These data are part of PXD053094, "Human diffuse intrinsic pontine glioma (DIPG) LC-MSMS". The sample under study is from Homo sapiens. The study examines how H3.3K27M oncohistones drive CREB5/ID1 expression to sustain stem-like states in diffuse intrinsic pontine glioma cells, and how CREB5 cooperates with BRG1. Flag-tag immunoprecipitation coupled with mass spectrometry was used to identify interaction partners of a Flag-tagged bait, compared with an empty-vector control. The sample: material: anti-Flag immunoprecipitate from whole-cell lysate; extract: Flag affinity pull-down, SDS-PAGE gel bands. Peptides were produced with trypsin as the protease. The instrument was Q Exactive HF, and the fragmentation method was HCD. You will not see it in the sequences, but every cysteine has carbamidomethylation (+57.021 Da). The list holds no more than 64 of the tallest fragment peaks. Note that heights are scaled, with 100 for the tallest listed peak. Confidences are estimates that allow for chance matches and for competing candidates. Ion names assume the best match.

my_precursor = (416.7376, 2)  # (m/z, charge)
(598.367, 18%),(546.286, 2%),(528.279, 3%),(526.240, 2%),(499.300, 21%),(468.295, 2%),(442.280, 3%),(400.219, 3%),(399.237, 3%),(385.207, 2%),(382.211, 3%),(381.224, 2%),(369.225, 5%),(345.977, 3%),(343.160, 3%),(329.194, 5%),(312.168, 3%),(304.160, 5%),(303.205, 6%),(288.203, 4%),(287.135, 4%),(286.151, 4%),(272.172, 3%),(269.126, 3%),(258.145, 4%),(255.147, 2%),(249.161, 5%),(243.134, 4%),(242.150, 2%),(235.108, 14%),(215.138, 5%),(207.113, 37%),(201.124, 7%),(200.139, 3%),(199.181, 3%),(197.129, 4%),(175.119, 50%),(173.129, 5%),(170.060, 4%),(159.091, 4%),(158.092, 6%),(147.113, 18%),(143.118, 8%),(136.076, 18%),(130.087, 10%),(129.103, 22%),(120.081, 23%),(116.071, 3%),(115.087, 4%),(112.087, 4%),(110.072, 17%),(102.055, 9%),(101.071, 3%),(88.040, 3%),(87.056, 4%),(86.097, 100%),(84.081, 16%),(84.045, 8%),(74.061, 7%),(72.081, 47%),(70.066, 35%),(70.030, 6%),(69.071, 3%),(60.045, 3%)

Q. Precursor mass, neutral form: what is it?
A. 831.461 Da; that is (m/z − 1.00728) times 2.

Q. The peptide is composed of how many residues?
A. 8 residues long.

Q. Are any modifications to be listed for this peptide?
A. Nope.

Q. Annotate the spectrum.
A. imm(L/I) = 86.097, y1 = 175.119, imm(V) = 72.081, a2 = 207.113, imm(P) = 70.066, imm(F) = 120.081, y5 = 499.300, y6 = 598.367, b2 = 235.108, y1-NH3 = 158.092, y3 = 329.194, imm(R-NH3) = 112.087, a1 = 60.045, y3-NH3 = 312.168, y2 = 272.172, y4 = 442.280, y2-NH3 = 255.147

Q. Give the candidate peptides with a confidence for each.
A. SFVGLGPR 99%